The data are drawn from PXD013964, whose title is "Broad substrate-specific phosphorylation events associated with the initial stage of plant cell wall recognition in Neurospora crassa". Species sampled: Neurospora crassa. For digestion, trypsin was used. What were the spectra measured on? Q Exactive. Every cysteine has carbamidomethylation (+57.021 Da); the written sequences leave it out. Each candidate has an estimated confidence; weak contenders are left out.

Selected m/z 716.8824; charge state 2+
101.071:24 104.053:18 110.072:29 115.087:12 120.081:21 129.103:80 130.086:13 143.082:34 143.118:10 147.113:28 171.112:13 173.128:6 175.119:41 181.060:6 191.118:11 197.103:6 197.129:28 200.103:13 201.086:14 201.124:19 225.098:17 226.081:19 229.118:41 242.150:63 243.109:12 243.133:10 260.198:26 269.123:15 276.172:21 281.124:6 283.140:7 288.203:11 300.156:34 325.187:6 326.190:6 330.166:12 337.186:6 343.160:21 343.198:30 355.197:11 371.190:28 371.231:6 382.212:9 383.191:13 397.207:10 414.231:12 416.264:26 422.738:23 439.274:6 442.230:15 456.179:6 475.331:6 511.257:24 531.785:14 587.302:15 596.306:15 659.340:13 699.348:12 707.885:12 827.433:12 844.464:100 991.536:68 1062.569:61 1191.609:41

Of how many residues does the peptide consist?
Length: 13 residues.

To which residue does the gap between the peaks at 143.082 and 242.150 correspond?
That is a gap of 99.068, so it matches valine (V) (residue mass 99.068).

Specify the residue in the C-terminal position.
It is arginine (R).

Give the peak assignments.
175.119 is y1 | 288.203 is y2 | 416.264 is y3 | 659.340 is y5 | 844.464 is y7 | 422.738 is y7++ | 991.536 is y8 | 1062.569 is y9 | 531.785 is y9++ | 1191.609 is y10 | 596.306 is y10++ | 143.082 is b2 | 242.150 is b3 | 371.190 is b4 | 442.230 is b5 | 699.348 is y6-NH3 | 827.433 is y7-NH3 | 587.302 is y10-H2O++ | 115.087 is a2 | 343.198 is a4 | 707.885 is precursor-H2O++ | 143.118 is int AV-CO | 171.112 is int AV | 201.086 is int EA | 201.124 is int VE-CO | 229.118 is int VE | 276.172 is int FK | 300.156 is int AVE | 101.071 is Q immonium | 120.081 is F immonium

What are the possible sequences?
1. AAVEAFKGNEQLR (near certain)

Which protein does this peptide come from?
3-hydroxyanthranilate 3,4-dioxygenase (bna1, Q7SDX3), residues 144 to 156.

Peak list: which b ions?
b2, b3, b4 and b5.

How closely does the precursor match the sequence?
Using the theoretical m/z of 716.8808, one obtains an error of +2.2 ppm.